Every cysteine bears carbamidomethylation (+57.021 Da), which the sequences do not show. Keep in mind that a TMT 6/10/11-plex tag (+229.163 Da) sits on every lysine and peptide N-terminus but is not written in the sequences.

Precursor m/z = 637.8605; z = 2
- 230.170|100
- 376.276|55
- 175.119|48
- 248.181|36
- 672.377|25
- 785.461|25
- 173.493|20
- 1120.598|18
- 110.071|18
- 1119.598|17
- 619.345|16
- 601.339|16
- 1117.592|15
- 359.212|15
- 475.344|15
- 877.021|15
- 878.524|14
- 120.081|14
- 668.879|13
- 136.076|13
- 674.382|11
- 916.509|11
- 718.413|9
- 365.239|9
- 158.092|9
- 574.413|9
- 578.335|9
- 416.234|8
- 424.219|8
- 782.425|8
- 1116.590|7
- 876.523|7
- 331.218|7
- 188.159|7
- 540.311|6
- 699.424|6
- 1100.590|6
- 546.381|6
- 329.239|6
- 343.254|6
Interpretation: ELEALISDR (99%)
Formula: C52[13C]4H96N13[15N]O19
Calculated mass: 1273.7081 Da
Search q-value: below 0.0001
Neutral mass: 1273.706 Da
Explained peaks: y1 = 175.119, y6 = 674.382, y8 = 916.509, b1 = 359.212, b3 = 601.339, b4 = 672.377, b5 = 785.461, y1-NH3 = 158.092, a1 = 331.218, whole tag = 230.170

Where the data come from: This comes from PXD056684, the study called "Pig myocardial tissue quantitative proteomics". Organism: Sus scrofa domesticus. Experimental condition: strain: Large White; material: myocardial tissue. Digestion enzyme: trypsin. The instrument in this experiment was Orbitrap Fusion; ions were fragmented by HCD.